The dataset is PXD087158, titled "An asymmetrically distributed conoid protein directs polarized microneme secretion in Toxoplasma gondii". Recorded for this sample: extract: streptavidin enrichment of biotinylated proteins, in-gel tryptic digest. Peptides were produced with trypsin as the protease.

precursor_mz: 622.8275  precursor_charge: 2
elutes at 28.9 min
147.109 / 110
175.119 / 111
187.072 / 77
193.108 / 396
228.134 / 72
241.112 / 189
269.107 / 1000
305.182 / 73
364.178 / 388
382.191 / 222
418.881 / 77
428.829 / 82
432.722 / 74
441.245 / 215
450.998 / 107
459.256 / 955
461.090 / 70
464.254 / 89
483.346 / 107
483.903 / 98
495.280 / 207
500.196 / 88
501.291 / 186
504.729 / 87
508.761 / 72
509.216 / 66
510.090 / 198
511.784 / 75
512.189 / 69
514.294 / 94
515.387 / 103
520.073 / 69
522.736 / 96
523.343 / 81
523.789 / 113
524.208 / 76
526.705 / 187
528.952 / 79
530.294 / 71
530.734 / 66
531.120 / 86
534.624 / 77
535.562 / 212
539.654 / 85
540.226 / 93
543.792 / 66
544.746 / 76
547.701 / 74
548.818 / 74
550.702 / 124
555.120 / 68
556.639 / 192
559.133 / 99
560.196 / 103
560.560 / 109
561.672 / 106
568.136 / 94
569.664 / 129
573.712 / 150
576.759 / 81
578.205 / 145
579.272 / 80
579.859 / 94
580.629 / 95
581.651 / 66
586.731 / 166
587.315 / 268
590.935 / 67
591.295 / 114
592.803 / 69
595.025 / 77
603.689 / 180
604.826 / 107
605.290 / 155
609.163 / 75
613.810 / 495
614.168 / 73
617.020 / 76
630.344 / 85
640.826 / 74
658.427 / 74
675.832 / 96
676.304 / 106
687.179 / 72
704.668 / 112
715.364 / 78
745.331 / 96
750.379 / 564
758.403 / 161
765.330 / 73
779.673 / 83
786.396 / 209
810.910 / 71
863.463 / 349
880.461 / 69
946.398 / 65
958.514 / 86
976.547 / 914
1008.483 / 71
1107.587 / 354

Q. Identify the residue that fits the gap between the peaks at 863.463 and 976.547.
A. Delta = 113.084; match: leucine or isoleucine (L/I) (residue mass 113.084).

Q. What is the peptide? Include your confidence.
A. HMLLYGAPGTGK (firm)

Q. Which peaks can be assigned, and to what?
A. a2 = 241.112, b2 = 269.107, y3 = 305.182, b3-H2O = 364.178, b3 = 382.191, y5-H2O = 441.245, y5 = 459.256, b4 = 495.280, y6 = 530.294, y7 = 587.315, b6 = 715.364, y8 = 750.379, a7 = 758.403, b7 = 786.396, y9 = 863.463, y10 = 976.547, y11 = 1107.587

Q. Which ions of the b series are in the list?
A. b2, b3, b4, b6 and b7.

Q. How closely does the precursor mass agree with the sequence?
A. Compared with the calculated m/z (622.8264), the error amounts to +1.7 ppm.